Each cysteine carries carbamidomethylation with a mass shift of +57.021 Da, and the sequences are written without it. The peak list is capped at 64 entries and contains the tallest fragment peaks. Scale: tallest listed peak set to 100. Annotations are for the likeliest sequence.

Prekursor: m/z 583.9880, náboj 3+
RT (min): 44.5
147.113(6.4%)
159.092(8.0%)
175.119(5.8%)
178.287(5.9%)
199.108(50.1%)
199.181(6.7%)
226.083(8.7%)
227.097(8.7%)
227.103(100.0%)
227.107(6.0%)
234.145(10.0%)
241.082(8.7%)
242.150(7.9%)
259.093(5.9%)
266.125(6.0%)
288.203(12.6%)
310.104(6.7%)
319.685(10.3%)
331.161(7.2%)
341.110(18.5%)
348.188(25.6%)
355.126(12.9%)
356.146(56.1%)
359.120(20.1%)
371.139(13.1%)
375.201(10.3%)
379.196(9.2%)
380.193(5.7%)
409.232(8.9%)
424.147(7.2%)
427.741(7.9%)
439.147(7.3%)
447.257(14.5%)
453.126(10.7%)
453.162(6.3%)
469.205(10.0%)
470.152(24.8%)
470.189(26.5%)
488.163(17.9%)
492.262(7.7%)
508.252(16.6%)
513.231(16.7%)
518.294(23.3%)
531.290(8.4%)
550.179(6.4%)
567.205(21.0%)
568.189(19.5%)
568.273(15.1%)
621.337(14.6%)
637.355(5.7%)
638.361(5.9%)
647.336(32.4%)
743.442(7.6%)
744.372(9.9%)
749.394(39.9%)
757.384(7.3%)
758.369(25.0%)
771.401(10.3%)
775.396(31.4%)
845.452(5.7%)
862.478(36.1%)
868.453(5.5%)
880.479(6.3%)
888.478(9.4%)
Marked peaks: 147.113 -> y1, 234.145 -> y2, 348.188 -> y3, 447.257 -> y4, 518.294 -> y5, 647.336 -> y6, 775.396 -> y7, 888.478 -> y8, 380.193 -> b3, 508.252 -> b4, 621.337 -> b5, 749.394 -> b6, 375.201 -> b6++, 862.478 -> b7, 331.161 -> y3-NH3, 757.384 -> y7-H2O, 758.369 -> y7-NH3, 379.196 -> y7-H2O++, 845.452 -> b7-NH3
Match: LEHQLQLLQEAVNSK - 99%
Precursor mass error: +0.0 ppm | Intensity explained: 34% | Cleavages seen: 12 of 14 | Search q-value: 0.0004 | Protein match: Mechanosensitive channel MscK (mscK, P77338) | Protein positions: 246-260 | Taxon: Escherichia coli | Order taken from the database: L1-H3

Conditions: The material is from Escherichia coli. Recorded for this sample: run type: fraction series; strain: K12; material: affinity pull-down eluate from cell lysate; genotype: SPA-tagged yacL; treatment: anti-FLAG pull-down, bait YacL; extract: sulfo-SDA crosslinked tryptic peptides, peptide size exclusion fraction; fraction: SEC fraction 09. Proteins were subjected to digestion with trypsin. Spectra were acquired on Orbitrap Fusion Lumos.